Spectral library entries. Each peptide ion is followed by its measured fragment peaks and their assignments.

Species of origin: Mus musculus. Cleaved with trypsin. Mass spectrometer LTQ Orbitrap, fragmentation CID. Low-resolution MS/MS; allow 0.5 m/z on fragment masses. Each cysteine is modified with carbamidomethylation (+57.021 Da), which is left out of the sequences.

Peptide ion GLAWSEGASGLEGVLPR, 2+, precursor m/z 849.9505
272.35 20
385.40 63 y_3
386.42 15 y_3 isotope
537.47 27
541.48 29 y_5
542.52 19
572.39 41
573.41 18
670.54 27 y_6
671.54 14 y_6 isotope
694.37 17
722.60 44
729.78 50
742.32 30
751.05 351
754.69 14
759.72 14
772.65 19
773.34 15
779.24 14
815.59 26
817.71 46
818.70 21
819.69 26
820.78 14
823.56 42 y_8-NH3
824.51 999
826.46 20
828.47 16
829.61 25
831.76 15
832.84 38
833.72 24
835.79 25
837.92 24
840.67 70 y_8
841.68 41 y_8 isotope
874.63 33
875.53 22
898.51 15 b_10-H2O
927.71 43 y_9
928.72 28 y_9 isotope
961.70 20
1011.67 20 b_11-H2O
1029.47 20
1055.56 35 y_11
1056.69 25 y_11 isotope
1126.69 20
1127.74 20
1158.75 15
1159.68 16
1164.72 19
1272.69 16
1273.81 17
1296.85 36 b_14-H2O
1297.84 32 b_14-H2O isotope
1298.84 14
1314.74 62 b_14
1315.77 59 b_14 isotope
1316.74 26
1409.80 17 b_15-H2O
1427.80 40 b_15
1428.78 39 b_15 isotope
1429.67 23
Confidence in the match: firm, 99%